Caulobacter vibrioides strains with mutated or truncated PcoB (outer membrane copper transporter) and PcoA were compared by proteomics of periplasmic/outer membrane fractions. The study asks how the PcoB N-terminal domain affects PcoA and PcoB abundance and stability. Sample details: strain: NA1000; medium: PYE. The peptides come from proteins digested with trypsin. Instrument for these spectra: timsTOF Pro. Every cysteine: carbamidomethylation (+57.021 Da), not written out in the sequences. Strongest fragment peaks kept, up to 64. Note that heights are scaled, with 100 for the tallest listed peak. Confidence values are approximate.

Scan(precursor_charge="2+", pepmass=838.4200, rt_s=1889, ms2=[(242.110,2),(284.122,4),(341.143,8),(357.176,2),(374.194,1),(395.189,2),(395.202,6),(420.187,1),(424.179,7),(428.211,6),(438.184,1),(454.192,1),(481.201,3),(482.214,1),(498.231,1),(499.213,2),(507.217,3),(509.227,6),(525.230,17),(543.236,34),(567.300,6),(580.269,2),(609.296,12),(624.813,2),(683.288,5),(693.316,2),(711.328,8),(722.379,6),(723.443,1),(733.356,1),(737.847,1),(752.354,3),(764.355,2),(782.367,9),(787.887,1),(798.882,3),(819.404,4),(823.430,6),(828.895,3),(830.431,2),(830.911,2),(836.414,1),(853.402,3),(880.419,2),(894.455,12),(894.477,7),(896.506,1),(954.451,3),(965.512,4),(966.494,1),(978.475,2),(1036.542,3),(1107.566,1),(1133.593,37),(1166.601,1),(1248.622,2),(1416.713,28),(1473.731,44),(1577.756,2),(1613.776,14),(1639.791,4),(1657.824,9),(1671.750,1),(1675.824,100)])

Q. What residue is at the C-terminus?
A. That is arginine (R).

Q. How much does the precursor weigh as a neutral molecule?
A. Applying (m/z − 1.00728) × 2 yields 1674.825 Da.

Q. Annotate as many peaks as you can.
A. 242.11 = b3-H2O; 284.12 = PAD internal; 341.14 = GPAD internal; 357.18 = b4; 395.20 = y3; 428.21 = b5; 525.23 = b6-H2O; 543.24 = b6; 567.30 = y11++; 609.30 = y5; 624.81 = y12++; 693.32 = b8-H2O; 711.33 = b8; 722.38 = y6; 764.36 = b9-H2O; 782.37 = b9; 787.89 = y16++; 823.43 = y7; 853.40 = b10; 894.48 = y8; 954.45 = b11; 965.51 = y9; 1036.54 = y10; 1133.59 = y11; 1166.60 = b13; 1248.62 = y12; 1416.71 = y14; 1473.73 = y15; 1675.82 = precursor

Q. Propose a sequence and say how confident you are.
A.
1. TTGPADPAAATIVDGYR: 0.99

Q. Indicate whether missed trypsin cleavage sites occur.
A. Count: 0.

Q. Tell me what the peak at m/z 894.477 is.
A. m/z 894.477 is identified as y8, representing the last 8 residues (ATIVDGYR), charge 1+.

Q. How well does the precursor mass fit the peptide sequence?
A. Referenced to the computed m/z of 838.4179, the error is +2.5 ppm.

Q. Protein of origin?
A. Methyltransferase (CCNA_02339, A0A0H3C9K3), residues 116 to 132.